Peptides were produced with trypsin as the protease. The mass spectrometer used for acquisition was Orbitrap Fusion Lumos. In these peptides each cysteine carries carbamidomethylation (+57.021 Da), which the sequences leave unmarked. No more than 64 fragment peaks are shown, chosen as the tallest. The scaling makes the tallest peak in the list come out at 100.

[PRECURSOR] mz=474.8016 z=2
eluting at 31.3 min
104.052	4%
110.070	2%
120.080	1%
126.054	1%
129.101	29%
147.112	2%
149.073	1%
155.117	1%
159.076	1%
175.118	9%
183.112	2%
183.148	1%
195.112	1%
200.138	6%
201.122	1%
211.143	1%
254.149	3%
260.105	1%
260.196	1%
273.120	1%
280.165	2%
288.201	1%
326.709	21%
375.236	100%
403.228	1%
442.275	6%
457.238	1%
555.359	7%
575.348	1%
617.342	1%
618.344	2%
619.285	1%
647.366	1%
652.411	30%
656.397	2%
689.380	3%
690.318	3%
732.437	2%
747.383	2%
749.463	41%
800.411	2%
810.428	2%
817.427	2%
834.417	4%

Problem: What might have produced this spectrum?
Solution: AKPPLGPLR
Conf.: near certain
Runners-up: none

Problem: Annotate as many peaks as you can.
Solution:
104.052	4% [unknown]
110.070	2% [unknown]
120.080	1% [unknown]
126.054	1% [unknown]
129.101	29% [unknown]
147.112	2% [unknown]
149.073	1% [unknown]
155.117	1% [unknown]
159.076	1% [unknown]
175.118	9% [y1]
183.112	2% [b2-17]
183.148	1% [int. PL-28]
195.112	1% [int. PP]
200.138	6% [b2]
201.122	1% [unknown]
211.143	1% [int. PL]
254.149	3% [unknown]
260.105	1% [unknown]
260.196	1% [unknown]
273.120	1% [unknown]
280.165	2% [b3-17]
288.201	1% [y2]
326.709	21% [y6(2+)]
375.236	100% [y7(2+)]
403.228	1% [unknown]
442.275	6% [y4]
457.238	1% [unknown]
555.359	7% [y5]
575.348	1% [unknown]
617.342	1% [unknown]
618.344	2% [unknown]
619.285	1% [unknown]
647.366	1% [unknown]
652.411	30% [y6]
656.397	2% [unknown]
689.380	3% [unknown]
690.318	3% [unknown]
732.437	2% [y7-17]
747.383	2% [unknown]
749.463	41% [y7]
800.411	2% [unknown]
810.428	2% [unknown]
817.427	2% [unknown]
834.417	4% [unknown]

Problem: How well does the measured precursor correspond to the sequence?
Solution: Theory gives m/z 474.8031; the error is then -3.1 ppm.

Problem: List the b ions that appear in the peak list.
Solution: b2.